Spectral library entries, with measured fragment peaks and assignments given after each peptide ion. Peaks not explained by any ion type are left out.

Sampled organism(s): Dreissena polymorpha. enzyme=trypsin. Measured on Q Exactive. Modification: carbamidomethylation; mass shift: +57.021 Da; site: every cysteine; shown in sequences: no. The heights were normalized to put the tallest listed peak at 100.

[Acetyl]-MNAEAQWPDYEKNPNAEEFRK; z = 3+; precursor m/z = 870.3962
186.087|20 [int NA]
200.103|17 [int AQ]
201.087|11 [int AE]
213.087|15 [int PD]
288.101|100 [b2]
311.133|6 [int EAQ-H2O]
315.128|23 [int NAE]
329.145|12 [int EAQ]
331.142|11 [a3]
359.138|77 [b3]
376.150|12 [int PDY]
386.168|12 [int NAEA]
450.280|15 [y3]
471.153|11 [b4-NH3]
488.181|42 [b4]
505.194|18 [int PDYE]
559.217|17 [b5]
579.324|14 [y4]
633.287|15 [int PDYEK]
747.334|14 [int PDYEKN]
762.872|15 [y12++]
779.405|10 [y6]
859.907|11 [y14-H2O++]
860.403|16 [y14-NH3++]
893.441|13 [y7]
953.447|18 [y15-NH3++]
961.956|30 [y15++]
990.501|86 [y8]
1017.472|17 [y16-NH3++]
1061.494|19 [y17++]
1087.520|6 [y9-NH3]
1104.544|56 [y9]
1232.638|23 [y10]
1524.740|12 [y12]
1736.833|37 [y14]
Certainty: very strong, 99%

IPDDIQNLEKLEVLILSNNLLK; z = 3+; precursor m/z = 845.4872
183.149|14 [a2]
201.123|10 [int LS]
213.086|16 [int PD]
215.139|13 [int LE-CO]
243.134|25 [int LE]
260.197|20 [y2]
316.123|12 [int SNN]
328.115|45 [int PDD]
342.201|10 [int LEV]
413.203|20 [a4]
429.208|19 [int LSNN]
441.199|42 [b4]
470.297|13 [y4-NH3]
487.324|12 [y4]
569.259|22 [int PDDIQ]
574.800|11 [b10-H2O++]
583.807|12 [b10++]
601.368|19 [y5]
640.344|11 [b11++]
682.347|15 [b6]
688.400|71 [y6]
704.868|12 [b12++]
705.376|13 [b12++ iso1]
754.406|13 [b13++]
779.354|13 [b7-NH3]
796.381|29 [b7]
801.484|100 [y7]
909.466|19 [b8]
914.568|76 [y8]
1027.653|71 [y9]
1038.522|25 [b9]
1126.725|34 [y10]
1166.614|16 [b10]
1255.769|32 [y11]
1368.855|15 [y12]
Certainty: very strong, 99%